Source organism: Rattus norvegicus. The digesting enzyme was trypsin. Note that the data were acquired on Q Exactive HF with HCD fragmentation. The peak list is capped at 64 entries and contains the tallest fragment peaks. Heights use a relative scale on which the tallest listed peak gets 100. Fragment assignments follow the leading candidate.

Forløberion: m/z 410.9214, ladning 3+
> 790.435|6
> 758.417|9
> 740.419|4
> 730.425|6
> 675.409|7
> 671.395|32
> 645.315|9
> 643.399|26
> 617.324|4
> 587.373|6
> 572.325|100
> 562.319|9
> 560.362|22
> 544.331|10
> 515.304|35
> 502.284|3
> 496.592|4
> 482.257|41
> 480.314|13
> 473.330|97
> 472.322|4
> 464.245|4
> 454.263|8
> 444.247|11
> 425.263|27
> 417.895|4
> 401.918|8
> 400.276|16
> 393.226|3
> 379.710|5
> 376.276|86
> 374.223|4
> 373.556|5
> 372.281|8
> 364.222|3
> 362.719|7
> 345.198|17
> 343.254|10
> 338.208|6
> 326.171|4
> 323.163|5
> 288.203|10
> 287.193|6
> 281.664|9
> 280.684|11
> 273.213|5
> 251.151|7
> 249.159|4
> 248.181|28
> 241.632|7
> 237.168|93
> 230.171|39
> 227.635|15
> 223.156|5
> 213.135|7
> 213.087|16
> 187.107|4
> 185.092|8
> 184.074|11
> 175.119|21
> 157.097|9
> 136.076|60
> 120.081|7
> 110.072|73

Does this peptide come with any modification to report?
Yes. Present: a TMT 6/10/11-plex tag on the N-terminus and a TMT 6/10/11-plex tag on K7.

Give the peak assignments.
376.28  y1
473.33  y2
237.17  y2^2+
560.36  y3
280.68  y3^2+
345.20  b1
572.33  b3
671.40  b4
740.42  b5-H2O
544.33  a3
643.40  a4
157.10  int. SP-CO
185.09  int. SP
187.11  int. VS
230.17  whole tag

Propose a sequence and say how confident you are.
[TMT6plex]-DQVVSPK[TMT6plex] (0.95)

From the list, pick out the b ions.
b1, b3 and b4.

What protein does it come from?
Protein ABHD18 (Abhd18, Q4V7A8), residues 304 to 310.